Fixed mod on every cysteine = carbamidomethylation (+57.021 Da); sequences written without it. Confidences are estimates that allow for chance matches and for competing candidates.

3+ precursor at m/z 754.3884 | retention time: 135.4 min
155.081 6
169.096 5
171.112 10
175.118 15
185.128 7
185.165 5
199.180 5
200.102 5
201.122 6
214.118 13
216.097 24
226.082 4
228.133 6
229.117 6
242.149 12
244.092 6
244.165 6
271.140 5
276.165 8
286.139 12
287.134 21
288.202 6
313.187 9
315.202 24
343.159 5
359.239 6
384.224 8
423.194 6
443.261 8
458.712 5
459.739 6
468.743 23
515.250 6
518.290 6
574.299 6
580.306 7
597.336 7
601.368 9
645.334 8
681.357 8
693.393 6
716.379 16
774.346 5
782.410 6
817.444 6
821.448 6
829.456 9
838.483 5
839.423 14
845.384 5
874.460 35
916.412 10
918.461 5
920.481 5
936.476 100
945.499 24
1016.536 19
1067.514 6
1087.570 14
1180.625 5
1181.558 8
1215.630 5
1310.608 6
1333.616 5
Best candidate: VNVGNIIGAIENMPGTYLETR
Chance of being right: 99%
Elemental formula: C98H161N27O32S; Theoretical neutral mass: 2260.1522 Da; Precursor error: -3.9 ppm; Intensity explained: 43%; Bond coverage: 14 of 20; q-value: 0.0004; Source protein: Porin (KBY27_13995, A0A9Q3WNF6); Position in protein: 116-136; Stretches of unproven order: V1-N2, G4-I6, I7-A9, L18-E19
Fragment assignments: y1 175.118; y2 276.165; y4 518.290; y5 681.357; y6 782.410; y7 839.423; y8 936.476; y8^2 468.743; y9 1067.514; y10 1181.558; y11 1310.608; b2 214.118; b3 313.187; b6 597.336; b9 838.483; y8-H2O 918.461; y8-H2O^2 459.739; b6-NH3 580.306; b7-NH3 693.393; b9-NH3 821.448; int. IGA 242.149; int. NVG 271.140; int. VGNI 384.224

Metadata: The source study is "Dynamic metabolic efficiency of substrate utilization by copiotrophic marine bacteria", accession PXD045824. Species listed for the study: Alteromonas macleodii and Ruegeria pomeroyi DSS-3. Digestion enzyme: trypsin. For these measurements the instrument was Orbitrap Fusion.